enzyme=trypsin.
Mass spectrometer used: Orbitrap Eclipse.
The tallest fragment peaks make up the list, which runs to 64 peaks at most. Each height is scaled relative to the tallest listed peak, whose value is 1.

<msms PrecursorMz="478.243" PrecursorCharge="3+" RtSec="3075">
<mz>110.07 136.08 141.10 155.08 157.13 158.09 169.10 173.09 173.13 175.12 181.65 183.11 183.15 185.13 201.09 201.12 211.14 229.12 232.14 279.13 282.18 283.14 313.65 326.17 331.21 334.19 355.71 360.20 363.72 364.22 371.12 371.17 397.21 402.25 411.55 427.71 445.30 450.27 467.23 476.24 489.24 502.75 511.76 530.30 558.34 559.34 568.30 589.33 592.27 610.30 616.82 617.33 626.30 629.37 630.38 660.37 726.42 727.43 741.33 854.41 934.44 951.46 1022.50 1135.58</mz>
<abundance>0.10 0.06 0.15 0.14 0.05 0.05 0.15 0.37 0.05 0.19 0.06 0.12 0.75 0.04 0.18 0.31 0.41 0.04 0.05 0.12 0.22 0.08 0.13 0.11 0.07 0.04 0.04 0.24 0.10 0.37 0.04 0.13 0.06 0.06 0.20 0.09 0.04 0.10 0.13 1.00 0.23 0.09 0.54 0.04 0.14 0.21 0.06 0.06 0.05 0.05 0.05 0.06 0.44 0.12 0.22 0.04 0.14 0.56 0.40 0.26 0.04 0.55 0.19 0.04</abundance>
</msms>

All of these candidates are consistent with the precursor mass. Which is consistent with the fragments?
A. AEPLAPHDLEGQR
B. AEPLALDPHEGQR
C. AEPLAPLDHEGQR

Answer: C
Matched ions (b and y): 13 for A, 13 for B and 17 for C.

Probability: 99%
Fragment ions: 110.07 (imm. H) | 141.10 (internal-AP-CO) | 157.13 (internal-LA-CO) | 158.09 (y1-NH3) | 169.10 (internal-AP) | 173.09 (a2) | 175.12 (y1) | 183.15 (internal-PL-CO) | 185.13 (internal-LA) | 201.09 (b2) | 211.14 (internal-PL) | 282.18 (internal-PLA) | 313.65 (y5²⁺) | 360.20 (y3) | 371.17 (y6²⁺) | 411.55 (y11³⁺) | 427.71 (y7²⁺) | 467.23 (y8-H2O²⁺) | 476.24 (y8²⁺) | 489.24 (y4) | 502.75 (y9-H2O²⁺) | 511.76 (y9²⁺) | 568.30 (y10²⁺) | 592.27 (internal-PLDHE) | 616.82 (y11²⁺) | 617.33 (y11²⁺ iso1) | 626.30 (y5) | 741.33 (y6) | 854.41 (y7) | 934.44 (y8-NH3) | 951.46 (y8) | 1022.50 (y9) | 1135.58 (y10)
Apparently also in the isolation window: EVPANLVGR (2+), giving 229.12 (b2) | 232.14 (y2) | 326.17 (b3) | 331.21 (y3) | 397.21 (b4) | 558.34 (y5) | 629.37 (y6) | 726.42 (y7)